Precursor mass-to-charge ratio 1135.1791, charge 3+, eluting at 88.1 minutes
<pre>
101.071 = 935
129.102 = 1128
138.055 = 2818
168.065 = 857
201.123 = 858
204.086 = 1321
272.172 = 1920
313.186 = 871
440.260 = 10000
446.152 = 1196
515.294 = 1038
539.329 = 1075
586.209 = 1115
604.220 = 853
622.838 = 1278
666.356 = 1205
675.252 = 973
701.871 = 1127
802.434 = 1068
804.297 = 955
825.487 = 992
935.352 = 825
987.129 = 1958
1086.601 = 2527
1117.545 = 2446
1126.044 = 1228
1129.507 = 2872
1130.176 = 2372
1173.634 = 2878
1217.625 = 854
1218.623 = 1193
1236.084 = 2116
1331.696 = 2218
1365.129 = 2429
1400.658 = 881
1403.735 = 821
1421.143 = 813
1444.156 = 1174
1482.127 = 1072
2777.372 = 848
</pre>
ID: DSQDASAEQ(deam)SDHDDEVASLASASGGFGTKVPAPR, 0.90
Elemental formula: C139H215N41O59; Matched intensity: 67%; Bond coverage: 16 of 33; Source protein: Enhancer of mRNA-decapping protein 4 (EDC4, Q6P2E9)
Matched peaks:
imm(Q) 101.071
SL internal 201.123
y_2 272.172
y_4 440.260
b_4 446.152
y_10^2+ 515.294
y_5 539.329
b_6-18 586.209
b_6 604.220
y_13^2+ 622.838
y_14^2+ 666.356
b_7 675.252
y_15^2+ 701.871
b_8 804.297
y_8 825.487
y_11 1086.601
y_23-18^2+ 1126.044
precursor-17^3+ 1129.507
y_12 1173.634
y_25^2+ 1236.084
y_14 1331.696
y_27^2+ 1365.129
y_28^2+ 1400.658
y_29^2+ 1444.156

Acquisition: The sample was taken from Homo sapiens. Experimental condition: method: strong cation exchange fractionation; extract: strong cation exchange peptide fraction; fraction: SCX fraction 3. Protein cleavage by trypsin. The spectra were recorded with HCD fragmentation.